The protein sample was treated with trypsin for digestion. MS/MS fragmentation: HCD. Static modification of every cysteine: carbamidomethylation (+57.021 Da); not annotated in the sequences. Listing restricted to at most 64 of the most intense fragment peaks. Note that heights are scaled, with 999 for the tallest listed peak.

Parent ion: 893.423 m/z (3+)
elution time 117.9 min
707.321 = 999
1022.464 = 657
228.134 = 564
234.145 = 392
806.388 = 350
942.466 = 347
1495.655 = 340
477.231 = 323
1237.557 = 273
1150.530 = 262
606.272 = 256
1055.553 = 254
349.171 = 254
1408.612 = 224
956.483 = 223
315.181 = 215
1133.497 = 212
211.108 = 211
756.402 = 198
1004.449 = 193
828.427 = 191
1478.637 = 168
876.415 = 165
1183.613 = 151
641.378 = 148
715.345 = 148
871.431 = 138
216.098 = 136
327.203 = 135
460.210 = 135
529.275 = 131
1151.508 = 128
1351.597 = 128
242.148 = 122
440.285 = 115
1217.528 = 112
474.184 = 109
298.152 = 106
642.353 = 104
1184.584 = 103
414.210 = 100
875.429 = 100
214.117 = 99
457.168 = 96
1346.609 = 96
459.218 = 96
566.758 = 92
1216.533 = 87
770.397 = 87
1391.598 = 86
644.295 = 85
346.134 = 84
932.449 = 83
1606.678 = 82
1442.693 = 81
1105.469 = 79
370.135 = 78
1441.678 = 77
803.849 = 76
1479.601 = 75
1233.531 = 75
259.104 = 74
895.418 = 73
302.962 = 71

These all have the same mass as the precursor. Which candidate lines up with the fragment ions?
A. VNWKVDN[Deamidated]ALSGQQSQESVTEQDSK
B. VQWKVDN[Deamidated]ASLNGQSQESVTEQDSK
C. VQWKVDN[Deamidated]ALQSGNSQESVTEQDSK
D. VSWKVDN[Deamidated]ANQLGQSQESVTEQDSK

Selected: C, VQWKVDN[Deamidated]ALQSGNSQESVTEQDSK. Matched b and y ions per candidate: 10 for A, 15 for B, 20 for C and 9 for D.

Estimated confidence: 0.99
Peak labels: 234.145 [y2], 349.171 [y3], 477.231 [y4], 606.272 [y5], 707.321 [y6], 806.388 [y7], 1022.464 [y9], 1150.530 [y10], 1237.557 [y11], 1351.597 [y12], 1408.612 [y13], 1495.655 [y14], 228.134 [b2], 414.210 [b3], 641.378 [b5], 756.402 [b6], 871.431 [b7], 942.466 [b8], 1055.553 [b9], 1183.613 [b10], 459.218 [y4-H2O], 460.210 [y4-NH3], 1004.449 [y9-H2O], 1133.497 [y10-NH3], 566.758 [y10-H2O++], 1391.598 [y13-NH3], 1478.637 [y14-NH3], 1606.678 [y15-NH3], 803.849 [y15-NH3++], 895.418 [y17-H2O++], 211.108 [b2-NH3], 216.098 [internal QS], 242.148 [internal LQ], 259.104 [internal SGN], 315.181 [internal WK], 346.134 [internal SGNS], 474.184 [internal TEQD], 529.275 [internal WKVD]